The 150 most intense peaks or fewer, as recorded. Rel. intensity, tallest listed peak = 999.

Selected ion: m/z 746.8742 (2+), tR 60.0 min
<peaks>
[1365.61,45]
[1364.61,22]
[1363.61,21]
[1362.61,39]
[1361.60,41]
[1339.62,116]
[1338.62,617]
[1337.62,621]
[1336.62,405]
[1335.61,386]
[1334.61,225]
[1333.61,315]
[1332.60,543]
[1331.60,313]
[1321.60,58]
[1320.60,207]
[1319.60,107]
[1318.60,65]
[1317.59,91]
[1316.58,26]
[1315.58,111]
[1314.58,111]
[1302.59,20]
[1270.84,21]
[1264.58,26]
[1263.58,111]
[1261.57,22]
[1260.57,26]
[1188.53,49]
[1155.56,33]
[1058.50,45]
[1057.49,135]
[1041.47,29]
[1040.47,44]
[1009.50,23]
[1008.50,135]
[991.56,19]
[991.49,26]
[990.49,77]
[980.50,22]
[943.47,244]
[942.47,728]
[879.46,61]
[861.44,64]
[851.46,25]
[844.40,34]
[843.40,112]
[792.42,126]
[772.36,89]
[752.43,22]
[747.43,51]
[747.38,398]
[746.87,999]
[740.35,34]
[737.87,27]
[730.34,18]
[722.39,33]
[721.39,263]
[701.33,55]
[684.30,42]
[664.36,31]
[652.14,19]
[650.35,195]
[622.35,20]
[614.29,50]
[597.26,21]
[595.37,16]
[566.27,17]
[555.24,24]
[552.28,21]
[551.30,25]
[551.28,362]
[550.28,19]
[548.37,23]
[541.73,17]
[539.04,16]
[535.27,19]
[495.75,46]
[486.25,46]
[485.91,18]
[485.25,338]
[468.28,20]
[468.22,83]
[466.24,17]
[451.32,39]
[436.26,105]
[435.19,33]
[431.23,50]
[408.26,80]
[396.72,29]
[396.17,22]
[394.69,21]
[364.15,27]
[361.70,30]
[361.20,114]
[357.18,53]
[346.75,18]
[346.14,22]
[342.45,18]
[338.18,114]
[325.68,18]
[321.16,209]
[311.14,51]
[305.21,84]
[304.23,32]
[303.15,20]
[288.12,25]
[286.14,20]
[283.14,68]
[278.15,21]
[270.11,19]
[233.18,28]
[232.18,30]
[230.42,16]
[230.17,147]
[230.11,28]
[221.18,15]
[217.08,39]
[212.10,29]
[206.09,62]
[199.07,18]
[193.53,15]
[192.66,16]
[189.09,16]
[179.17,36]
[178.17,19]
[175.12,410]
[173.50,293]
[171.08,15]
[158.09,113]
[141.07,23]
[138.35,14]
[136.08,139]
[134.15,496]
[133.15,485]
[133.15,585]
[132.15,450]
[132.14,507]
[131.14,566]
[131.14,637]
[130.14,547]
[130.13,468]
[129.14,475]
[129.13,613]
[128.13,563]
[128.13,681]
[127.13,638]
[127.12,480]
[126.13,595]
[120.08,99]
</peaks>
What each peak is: {"175.12": "y1", "338.18": "y2", "485.25": "y3", "614.29": "y4", "701.33": "y5", "772.36": "y6", "843.40": "y7", "942.47": "y8", "1057.49": "y9", "436.26": "b1", "551.28": "b2", "650.35": "b3", "721.39": "b4", "792.42": "b5", "879.46": "b6", "1008.50": "b7", "1155.56": "b8", "158.09": "y1-NH3", "321.16": "y2-NH3", "468.22": "y3-NH3", "597.26": "y4-NH3", "684.30": "y5-NH3", "1040.47": "y9-NH3", "861.44": "b6-H2O", "990.49": "b7-H2O", "408.26": "a1", "622.35": "a3", "851.46": "a6", "980.50": "a7", "737.87": "parent-H2O^2", "746.87": "parent^2", "189.09": "internal-SE-CO", "199.07": "internal-SE-H2O", "212.10": "internal-AAS-H2O", "217.08": "internal-SE", "230.11": "internal-AAS", "270.11": "internal-ASE-H2O", "283.14": "internal-FY-CO", "286.14": "internal-DVA", "288.12": "internal-ASE", "311.14": "internal-FY", "346.14": "internal-SEF-H2O", "357.18": "internal-DVAA", "364.15": "internal-SEF", "435.19": "internal-ASEF", "120.08": "imm F", "136.08": "imm Y", "305.21": "intact tag", "126.13": "reporter", "127.12": "reporter", "127.13": "reporter", "128.13": "reporter", "128.13": "reporter", "129.13": "reporter", "129.14": "reporter", "130.13": "reporter", "130.14": "reporter", "131.14": "reporter", "131.14": "reporter", "132.14": "reporter", "132.15": "reporter", "133.15": "reporter", "133.15": "reporter", "134.15": "reporter", "486.25": "y3 M+1", "552.28": "b2 M+1", "722.39": "b4 M+1", "747.38": "parent^2 M+1", "844.40": "y7 M+1", "943.47": "y8 M+1", "991.49": "b7-H2O M+1", "1009.50": "b7 M+1", "1041.47": "y9-NH3 M+1", "1058.50": "y9 M+1"}
Potential peptides: {"(tmtpro)-MDVAASEFYR": 0.99}
Matched intensity: 71%
Backbone bonds with an ion: 9 of 9
Neutral mass: 1491.734 Da

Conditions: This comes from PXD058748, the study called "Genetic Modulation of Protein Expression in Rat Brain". Source species: Rattus norvegicus. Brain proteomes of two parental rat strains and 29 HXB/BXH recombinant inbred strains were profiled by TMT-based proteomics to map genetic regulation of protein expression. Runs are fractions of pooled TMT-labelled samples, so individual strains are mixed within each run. Experimental condition: material: whole brain. The proteins underwent trypsin digestion. Spectra from Orbitrap Fusion, fragmentation method HCD.